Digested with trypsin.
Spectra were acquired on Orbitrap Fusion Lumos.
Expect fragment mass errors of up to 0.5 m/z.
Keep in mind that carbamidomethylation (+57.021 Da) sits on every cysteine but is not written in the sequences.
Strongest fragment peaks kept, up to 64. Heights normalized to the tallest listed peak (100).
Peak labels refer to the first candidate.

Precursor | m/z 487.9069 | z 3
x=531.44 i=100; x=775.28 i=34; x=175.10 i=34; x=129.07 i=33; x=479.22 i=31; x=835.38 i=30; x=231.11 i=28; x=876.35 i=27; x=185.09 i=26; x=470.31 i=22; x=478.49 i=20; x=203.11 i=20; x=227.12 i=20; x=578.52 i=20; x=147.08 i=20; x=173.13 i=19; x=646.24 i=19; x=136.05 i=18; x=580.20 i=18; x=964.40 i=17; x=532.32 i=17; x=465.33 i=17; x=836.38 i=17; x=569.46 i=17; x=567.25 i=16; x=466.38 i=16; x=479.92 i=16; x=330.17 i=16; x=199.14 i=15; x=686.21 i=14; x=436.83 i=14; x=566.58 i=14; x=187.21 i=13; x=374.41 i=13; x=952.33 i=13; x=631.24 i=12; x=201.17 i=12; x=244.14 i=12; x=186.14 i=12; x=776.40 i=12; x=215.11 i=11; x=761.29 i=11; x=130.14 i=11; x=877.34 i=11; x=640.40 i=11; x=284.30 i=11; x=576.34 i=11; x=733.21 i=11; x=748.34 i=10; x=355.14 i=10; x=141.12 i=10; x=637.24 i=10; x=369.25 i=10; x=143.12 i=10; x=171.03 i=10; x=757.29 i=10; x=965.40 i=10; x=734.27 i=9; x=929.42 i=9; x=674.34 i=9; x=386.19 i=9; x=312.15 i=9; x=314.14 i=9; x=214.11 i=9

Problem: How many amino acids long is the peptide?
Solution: 14 residues long.

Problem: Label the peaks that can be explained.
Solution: 147.08 -> y1, 576.34 -> y5, 748.34 -> y7, 835.38 -> y8, 964.40 -> y9, 531.44 -> y10++, 231.11 -> b2, 330.17 -> b3, 386.19 -> b8++, 129.07 -> y1-H2O, 312.15 -> b3-H2O, 203.11 -> a2, 674.34 -> y6-NH3 or y13++, 836.38 -> y8 13C, 965.40 -> y9 13C

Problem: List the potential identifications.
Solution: DDVAPESGDTTVKK (very strong)

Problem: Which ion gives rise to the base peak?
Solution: At m/z 531.44: y10++, corresponding to the last 10 residues (PESGDTTVKK), charge 2+.

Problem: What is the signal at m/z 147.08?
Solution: m/z: 147.08 | Ion: y1 | Description: the last residue (K), charge 1+